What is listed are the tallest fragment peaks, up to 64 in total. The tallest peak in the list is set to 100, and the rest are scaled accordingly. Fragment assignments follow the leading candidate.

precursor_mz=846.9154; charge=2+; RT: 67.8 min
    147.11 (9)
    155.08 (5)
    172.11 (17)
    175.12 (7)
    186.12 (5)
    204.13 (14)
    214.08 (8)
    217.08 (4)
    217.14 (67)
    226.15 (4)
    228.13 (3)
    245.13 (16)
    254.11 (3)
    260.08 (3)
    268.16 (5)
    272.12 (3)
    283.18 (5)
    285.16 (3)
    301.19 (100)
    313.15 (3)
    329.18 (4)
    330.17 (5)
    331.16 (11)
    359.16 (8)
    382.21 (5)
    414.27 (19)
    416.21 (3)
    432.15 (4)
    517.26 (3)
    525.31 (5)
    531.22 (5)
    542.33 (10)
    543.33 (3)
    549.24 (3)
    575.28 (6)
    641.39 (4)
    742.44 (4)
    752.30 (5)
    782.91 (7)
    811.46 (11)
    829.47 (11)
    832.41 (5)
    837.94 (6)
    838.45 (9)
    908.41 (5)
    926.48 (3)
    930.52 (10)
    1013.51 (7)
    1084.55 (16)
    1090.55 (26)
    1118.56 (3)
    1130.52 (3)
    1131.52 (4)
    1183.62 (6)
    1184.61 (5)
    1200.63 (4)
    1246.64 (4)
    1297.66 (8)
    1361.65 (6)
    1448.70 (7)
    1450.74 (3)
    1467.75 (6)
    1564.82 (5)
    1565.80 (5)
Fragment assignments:
mz,ion
147.11,y1+
155.08,internal-PG
186.12,y2-H2O+
204.13,y2+
217.14,a2+
228.13,internal-VQ
245.13,b2+
254.11,internal-S[+27.9949]GV-H2O
260.08,internal-SS[+27.9949]G
268.16,internal-LPG
272.12,internal-S[+27.9949]GV
283.18,y3-H2O+
301.19,y3+
329.18,internal-TVQ
359.16,internal-SS[+27.9949]GV
414.27,y4+
416.21,internal-STVQ
432.15,internal-S[+27.9949]GVC[+57.0215]
542.33,y5+
641.39,y6+
742.44,y7+
811.46,y8-H2O+
829.47,y8+
930.52,y9+
1090.55,y10+
1246.64,y12+
1361.65,y13+
1448.70,y14+
Possible peptides: {"MLSS[+27.9949]GVC[+57.0215]TSTVQLPGK": 0.80, "MLS[+27.9949]SGVC[+57.0215]TSTVQLPGK": 0.10}
The peaks do not settle the modification site.
Protein match: Retinol dehydrogenase 11 (RDH11, Q8TC12)
Neutral mass: 1691.816 Da

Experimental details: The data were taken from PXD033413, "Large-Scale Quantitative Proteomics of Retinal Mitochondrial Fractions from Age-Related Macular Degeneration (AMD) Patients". Sample origin: Homo sapiens. Sample conditions: material: retinal pigment epithelium, organelle-enriched fraction; clinical group: no AMD (Minnesota Grading System stage 1). The protease used was trypsin. The instrument used was Orbitrap Fusion Lumos.